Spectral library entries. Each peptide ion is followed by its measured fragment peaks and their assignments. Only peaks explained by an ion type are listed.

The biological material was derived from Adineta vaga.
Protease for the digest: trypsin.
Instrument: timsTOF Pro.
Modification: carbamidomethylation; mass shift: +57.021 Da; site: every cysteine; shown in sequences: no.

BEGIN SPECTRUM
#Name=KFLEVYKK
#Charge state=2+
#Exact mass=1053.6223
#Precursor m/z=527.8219
# m/z RA assignment
926.5354 100.0 y7
779.4639 71.2 y6
780.4341 37.5 b6
666.3820 34.8 y5
908.5165 33.3 b7
390.2048 30.1 int(FLE)
518.3049 27.8 b4
617.3695 25.5 b5
752.4363 21.7 a6
438.2720 19.3 y3
489.2713 13.4 int(FLEV)
275.2076 13.4 y2
537.3394 13.0 y4
589.3702 12.1 a5
501.2724 11.2 b4-NH3
648.3702 10.5 y5-H2O
389.2509 8.7 b3
763.4069 8.0 b6-NH3
391.2355 6.7 int(VYK)
761.4594 6.7 y6-H2O
258.1621 4.9 b2-H2O
392.1837 4.9 int(EVY)
890.5040 4.6 b7-H2O
361.2589 4.3 a3
371.2433 4.2 b3-H2O
372.2278 4.2 b3-NH3
600.3422 3.9 b5-NH3
END SPECTRUM
Estimated probability: 99%

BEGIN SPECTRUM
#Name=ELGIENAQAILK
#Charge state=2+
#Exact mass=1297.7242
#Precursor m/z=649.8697
# m/z RA assignment
886.5005 100.0 y8
1056.6055 61.7 y10
757.4576 45.1 y7
868.4873 21.5 y8-H2O
643.4154 18.4 y6
572.3790 12.6 y5
444.3217 10.8 y4
999.5853 10.1 y9
300.1552 9.5 b3
524.2739 7.6 b5-H2O
908.4378 6.9 b9-H2O
1039.5851 6.8 y10-NH3
373.2831 6.7 y3
709.3500 5.9 b7-H2O
260.1945 5.7 y2
243.1341 5.5 b2
656.3365 5.2 b6
926.4687 5.1 b9
385.1822 4.9 int(NAQA)
555.3467 4.9 y5-NH3
727.3656 4.6 b7
638.3256 4.0 b6-H2O
315.1305 3.1 int(ENA)
837.4242 2.6 b8-H2O
215.1378 2.5 a2
END SPECTRUM
Estimated probability: 99%

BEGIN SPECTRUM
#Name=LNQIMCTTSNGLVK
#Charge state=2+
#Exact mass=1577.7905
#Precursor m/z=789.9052
# m/z RA assignment
1110.5286 100.0 y10
979.4890 56.1 y9
356.1932 50.8 b3
819.4589 34.8 y8
1223.6145 32.6 y11
718.4113 20.8 y7
667.3321 19.8 y12-H2O^2
469.2776 17.2 b4
617.3637 15.6 y6
733.3651 11.2 y13^2
441.2839 10.7 a4
487.2332 8.8 int(NQIM)
416.2864 6.0 y4
530.3318 5.4 y5
1092.5267 5.1 y10-H2O
228.1360 4.6 b2
760.3497 4.4 b6
1049.4773 4.2 b9
555.7720 4.0 y10^2
583.2895 3.8 b5-NH3
END SPECTRUM
Estimated probability: 99%

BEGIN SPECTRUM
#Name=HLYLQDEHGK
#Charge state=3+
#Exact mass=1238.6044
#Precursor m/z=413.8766
# m/z RA assignment
396.2043 100.0 b3-H2O
696.2969 98.4 y6-NH3
251.1506 60.0 b2
527.2969 44.4 b4
341.1917 33.7 y3
713.3221 28.1 y6
470.2380 24.8 y4
585.2603 24.4 y5
223.1572 15.9 a2
567.2541 15.7 y5-H2O
382.1345 14.6 int(DEH)
770.3847 13.1 b6
695.3120 10.4 y6-H2O
204.1366 6.5 y2
245.0756 5.6 int(DE)
348.6480 5.2 y6-NH3^2
499.3073 5.0 a4
486.7339 4.9 y8-NH3^2
452.2234 4.8 y4-H2O
972.4338 4.5 y8-NH3
324.1299 4.2 int(EHG)
END SPECTRUM
Estimated probability: 99%

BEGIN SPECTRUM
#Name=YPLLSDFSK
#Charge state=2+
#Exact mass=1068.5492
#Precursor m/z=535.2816
# m/z RA assignment
809.4448 100.0 y7
906.4976 90.8 y8
696.3568 85.2 y6
583.2754 59.3 y5
453.7521 25.2 y8^2
526.2876 14.9 int(PLLSD)
496.2460 12.5 y4
381.2136 11.8 y3
1069.5592 9.1 p
565.2689 5.3 y5-H2O
836.4244 5.2 b7
234.1448 4.2 y2
374.2100 4.2 b3
235.1074 3.4 int(FS)
445.2445 3.2 y8-NH3^2
689.3532 3.1 b6
678.3474 2.9 y6-H2O
END SPECTRUM
Estimated probability: 99%

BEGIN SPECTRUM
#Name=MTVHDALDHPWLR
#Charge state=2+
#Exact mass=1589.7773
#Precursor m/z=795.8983
# m/z RA assignment
1590.7872 100.0 p
708.3958 16.2 y5
571.3361 11.0 y4
883.3968 8.8 b8
1007.5413 7.5 y8
1358.7004 7.4 y11
1123.5701 5.0 y9+i
1459.7444 4.8 y12
584.2523 4.5 b5
823.4243 4.4 y6
936.5085 4.0 y7
1122.5701 3.6 y9
469.2242 3.5 b4
768.3736 3.3 b7
441.2271 3.2 a4
655.2864 2.9 b6
1259.6260 2.0 y10
992.4698 1.7 a9
1020.4569 1.6 b9
637.2761 1.5 b6-H2O
352.1628 1.2 int(VHD)
END SPECTRUM
Estimated probability: 99%